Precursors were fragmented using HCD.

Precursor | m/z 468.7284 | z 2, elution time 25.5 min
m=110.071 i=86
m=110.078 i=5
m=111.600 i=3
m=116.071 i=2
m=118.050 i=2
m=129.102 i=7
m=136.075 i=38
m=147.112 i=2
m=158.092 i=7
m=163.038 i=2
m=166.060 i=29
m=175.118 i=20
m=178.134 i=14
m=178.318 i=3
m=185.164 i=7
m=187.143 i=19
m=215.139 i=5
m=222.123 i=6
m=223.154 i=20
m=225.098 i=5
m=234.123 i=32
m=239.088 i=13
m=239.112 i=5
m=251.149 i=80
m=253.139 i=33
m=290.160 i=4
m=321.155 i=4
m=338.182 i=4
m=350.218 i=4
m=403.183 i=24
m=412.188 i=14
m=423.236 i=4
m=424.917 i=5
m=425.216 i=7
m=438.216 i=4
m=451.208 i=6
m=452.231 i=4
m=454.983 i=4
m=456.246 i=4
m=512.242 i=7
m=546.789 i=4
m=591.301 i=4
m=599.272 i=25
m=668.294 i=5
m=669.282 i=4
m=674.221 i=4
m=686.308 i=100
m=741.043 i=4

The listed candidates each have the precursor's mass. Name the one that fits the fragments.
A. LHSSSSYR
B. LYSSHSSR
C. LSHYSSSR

Best fit: A
b and y ions that find a matching peak: 8 for A, 2 for B and 4 for C.

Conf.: 99%
What each peak is:
686.308	y6
110.071	immonium H
251.149	b2
136.075	immonium Y
599.272	b6
403.183	y7-H2O(2+)
175.118	y1
223.154	a2
412.188	y7(2+)
158.092	y1-NH3
512.242	b5
425.216	b4
668.294	y6-H2O
225.098	internal HS
338.182	b3
669.282	y6-NH3
321.155	y2-NH3